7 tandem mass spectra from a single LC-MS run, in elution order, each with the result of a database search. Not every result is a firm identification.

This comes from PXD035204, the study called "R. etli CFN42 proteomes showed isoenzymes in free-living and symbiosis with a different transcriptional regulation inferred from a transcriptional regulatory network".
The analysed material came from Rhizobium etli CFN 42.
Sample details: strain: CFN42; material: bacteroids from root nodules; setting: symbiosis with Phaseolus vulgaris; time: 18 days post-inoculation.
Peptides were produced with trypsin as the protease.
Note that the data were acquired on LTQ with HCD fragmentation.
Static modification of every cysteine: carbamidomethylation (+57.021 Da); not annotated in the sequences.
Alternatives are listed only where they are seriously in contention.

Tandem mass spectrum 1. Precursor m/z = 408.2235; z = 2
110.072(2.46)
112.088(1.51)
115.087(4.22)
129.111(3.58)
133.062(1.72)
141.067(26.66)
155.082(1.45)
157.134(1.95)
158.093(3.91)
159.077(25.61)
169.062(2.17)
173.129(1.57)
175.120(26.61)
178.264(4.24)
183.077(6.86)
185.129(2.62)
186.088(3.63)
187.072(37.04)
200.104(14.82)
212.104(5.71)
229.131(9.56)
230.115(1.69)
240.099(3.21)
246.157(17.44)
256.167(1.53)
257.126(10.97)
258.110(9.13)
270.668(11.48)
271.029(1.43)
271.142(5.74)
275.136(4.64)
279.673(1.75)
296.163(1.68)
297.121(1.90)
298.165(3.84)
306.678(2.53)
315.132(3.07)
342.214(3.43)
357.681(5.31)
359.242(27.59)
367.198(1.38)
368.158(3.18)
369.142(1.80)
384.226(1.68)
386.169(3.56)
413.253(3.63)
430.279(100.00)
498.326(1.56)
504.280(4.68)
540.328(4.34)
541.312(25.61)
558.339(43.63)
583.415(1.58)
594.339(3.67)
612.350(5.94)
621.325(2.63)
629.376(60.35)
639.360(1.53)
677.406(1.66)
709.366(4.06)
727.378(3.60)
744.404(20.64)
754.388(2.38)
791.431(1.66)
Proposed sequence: GQAEAIAR
Assignment confidence: high, 90%
Order not fixed by the main ion series: G1-Q2
Annotation: 175.12 -> y1 | 246.16 -> y2 | 359.24 -> y3 | 430.28 -> y4 | 186.09 -> b2 | 257.13 -> b3 | 386.17 -> b4 | 342.21 -> y3-NH3 | 413.25 -> y4-NH3 | 541.31 -> y5-H2O | 612.35 -> y6-H2O | 306.68 -> y6-H2O++ | 169.06 -> b2-NH3 | 240.10 -> b3-NH3 | 368.16 -> b4-H2O | 369.14 -> b4-NH3 | 158.09 -> a2 | 229.13 -> a3 | 157.13 -> internal-AI-CO | 185.13 -> internal-AI | 200.10 -> internal-QA | 256.17 -> internal-AIA | 112.09 -> imm. R-NH3

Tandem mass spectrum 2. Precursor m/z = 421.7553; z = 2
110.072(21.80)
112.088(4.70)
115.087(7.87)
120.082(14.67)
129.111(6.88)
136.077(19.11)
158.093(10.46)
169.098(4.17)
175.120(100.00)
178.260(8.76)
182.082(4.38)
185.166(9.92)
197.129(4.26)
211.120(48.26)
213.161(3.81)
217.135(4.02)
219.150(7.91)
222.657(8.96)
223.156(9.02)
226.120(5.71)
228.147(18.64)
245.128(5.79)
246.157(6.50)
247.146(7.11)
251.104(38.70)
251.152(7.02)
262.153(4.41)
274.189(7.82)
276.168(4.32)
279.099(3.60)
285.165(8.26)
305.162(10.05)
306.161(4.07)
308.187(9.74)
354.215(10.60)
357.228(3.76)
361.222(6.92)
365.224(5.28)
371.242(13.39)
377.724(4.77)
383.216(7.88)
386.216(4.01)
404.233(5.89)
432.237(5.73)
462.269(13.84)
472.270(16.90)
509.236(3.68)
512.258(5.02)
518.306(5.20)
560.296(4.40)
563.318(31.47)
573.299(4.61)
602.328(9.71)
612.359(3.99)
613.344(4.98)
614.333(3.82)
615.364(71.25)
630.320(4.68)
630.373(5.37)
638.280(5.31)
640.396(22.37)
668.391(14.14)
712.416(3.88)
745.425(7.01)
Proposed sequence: ARPFPVR
Assignment confidence: moderate, 75%
Annotation: 175.12 -> y1 | 274.19 -> y2 | 371.24 -> y3 | 518.31 -> y4 | 615.36 -> y5 | 308.19 -> y5++ | 228.15 -> b2 | 472.27 -> b4 | 285.17 -> b5++ | 668.39 -> b6 | 158.09 -> y1-NH3 | 354.22 -> y3-NH3 | 377.72 -> y6-NH3++ | 211.12 -> b2-NH3 | 640.40 -> a6 | 197.13 -> internal-PV | 217.14 -> internal-PF-CO | 245.13 -> internal-PF | 112.09 -> imm. R-NH3 | 120.08 -> imm. F

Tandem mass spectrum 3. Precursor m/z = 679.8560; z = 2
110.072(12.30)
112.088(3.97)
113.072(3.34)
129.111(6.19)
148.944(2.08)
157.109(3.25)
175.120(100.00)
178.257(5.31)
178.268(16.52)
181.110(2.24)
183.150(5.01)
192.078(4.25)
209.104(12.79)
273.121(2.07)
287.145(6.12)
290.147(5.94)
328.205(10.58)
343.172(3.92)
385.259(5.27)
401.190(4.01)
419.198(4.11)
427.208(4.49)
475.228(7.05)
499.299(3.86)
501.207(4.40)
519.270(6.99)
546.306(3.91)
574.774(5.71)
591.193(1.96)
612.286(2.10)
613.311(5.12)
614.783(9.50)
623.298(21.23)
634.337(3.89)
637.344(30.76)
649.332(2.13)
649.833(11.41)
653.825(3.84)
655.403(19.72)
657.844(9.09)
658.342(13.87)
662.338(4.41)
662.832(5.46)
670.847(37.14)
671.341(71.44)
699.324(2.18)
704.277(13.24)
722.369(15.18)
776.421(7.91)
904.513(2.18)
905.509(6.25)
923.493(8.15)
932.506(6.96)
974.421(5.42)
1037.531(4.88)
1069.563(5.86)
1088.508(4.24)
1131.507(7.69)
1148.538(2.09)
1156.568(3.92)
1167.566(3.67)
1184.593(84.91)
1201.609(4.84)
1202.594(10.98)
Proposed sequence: unknown

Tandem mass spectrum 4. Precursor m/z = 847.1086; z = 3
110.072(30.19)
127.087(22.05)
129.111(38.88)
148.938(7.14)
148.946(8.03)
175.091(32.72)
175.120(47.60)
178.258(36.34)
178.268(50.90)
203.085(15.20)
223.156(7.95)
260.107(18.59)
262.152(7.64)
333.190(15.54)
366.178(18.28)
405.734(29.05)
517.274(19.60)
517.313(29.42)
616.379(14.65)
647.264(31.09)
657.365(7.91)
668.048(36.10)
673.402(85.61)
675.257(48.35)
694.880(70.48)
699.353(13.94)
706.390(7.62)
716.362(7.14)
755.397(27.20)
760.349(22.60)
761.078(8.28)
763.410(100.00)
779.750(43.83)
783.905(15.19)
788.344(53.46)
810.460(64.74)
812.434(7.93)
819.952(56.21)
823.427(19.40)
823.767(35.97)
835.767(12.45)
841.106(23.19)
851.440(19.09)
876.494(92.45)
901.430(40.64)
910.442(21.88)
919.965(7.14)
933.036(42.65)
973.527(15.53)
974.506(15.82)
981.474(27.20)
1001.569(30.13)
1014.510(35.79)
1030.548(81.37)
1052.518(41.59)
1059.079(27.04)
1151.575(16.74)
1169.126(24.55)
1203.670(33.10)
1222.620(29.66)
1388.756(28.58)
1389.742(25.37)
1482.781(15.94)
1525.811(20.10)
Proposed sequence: not identified

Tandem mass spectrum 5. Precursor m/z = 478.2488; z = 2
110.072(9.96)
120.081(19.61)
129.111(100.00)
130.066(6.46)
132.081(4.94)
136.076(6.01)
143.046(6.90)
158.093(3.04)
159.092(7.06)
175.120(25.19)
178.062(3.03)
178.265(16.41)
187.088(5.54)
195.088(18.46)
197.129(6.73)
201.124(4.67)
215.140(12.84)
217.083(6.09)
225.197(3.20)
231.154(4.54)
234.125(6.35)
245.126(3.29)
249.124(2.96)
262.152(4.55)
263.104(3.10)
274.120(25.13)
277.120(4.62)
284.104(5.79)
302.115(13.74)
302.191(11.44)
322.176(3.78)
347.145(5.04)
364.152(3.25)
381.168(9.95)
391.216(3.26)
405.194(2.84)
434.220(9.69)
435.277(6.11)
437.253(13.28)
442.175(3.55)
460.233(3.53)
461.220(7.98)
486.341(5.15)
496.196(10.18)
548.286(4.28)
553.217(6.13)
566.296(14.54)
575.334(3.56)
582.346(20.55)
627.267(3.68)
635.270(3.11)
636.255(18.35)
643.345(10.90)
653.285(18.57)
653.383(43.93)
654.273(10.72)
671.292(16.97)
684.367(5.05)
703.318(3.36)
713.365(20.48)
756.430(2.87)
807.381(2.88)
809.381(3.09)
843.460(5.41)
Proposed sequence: ELFEYVR
Assignment confidence: moderate, 80%
Annotation: 175.12 -> y1 | 437.25 -> y3 | 566.30 -> y4 | 713.37 -> y5 | 158.09 -> y1-NH3 | 548.29 -> y4-H2O | 215.14 -> a2 | 120.08 -> imm. F | 136.08 -> imm. Y

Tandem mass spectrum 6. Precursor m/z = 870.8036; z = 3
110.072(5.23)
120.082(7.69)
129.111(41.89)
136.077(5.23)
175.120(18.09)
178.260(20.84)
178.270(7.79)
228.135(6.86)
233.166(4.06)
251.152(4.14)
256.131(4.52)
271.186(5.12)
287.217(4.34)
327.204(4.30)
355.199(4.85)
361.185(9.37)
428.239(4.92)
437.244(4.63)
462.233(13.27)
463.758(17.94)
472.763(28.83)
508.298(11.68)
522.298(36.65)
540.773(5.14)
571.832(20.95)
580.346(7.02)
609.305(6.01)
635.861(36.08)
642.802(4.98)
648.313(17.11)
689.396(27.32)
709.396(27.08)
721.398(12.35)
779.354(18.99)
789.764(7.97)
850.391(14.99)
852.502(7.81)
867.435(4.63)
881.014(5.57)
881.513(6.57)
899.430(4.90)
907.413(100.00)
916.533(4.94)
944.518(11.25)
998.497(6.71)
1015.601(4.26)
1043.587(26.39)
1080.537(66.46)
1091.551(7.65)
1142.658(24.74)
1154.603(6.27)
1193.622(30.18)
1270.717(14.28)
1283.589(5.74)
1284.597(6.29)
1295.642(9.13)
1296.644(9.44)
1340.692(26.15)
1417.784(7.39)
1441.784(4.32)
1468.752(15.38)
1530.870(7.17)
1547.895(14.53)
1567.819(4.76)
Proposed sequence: none found

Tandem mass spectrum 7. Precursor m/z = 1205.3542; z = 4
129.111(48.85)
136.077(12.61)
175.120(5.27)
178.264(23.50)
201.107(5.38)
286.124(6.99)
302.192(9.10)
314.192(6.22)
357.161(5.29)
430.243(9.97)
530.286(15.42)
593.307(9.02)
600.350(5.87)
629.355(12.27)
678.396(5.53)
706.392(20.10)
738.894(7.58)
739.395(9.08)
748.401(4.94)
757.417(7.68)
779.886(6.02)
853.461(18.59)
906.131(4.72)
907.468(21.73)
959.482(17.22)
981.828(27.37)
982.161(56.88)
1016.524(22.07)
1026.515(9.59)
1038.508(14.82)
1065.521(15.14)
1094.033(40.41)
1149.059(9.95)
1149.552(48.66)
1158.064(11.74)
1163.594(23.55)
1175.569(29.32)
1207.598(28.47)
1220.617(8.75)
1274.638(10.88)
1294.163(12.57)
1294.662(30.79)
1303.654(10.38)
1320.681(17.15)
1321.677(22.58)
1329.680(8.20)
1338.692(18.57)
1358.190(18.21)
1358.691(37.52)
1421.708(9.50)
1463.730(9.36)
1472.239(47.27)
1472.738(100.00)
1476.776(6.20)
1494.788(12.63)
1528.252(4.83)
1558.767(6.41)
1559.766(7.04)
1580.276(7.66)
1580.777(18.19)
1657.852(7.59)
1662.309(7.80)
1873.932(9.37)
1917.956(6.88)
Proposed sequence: unidentified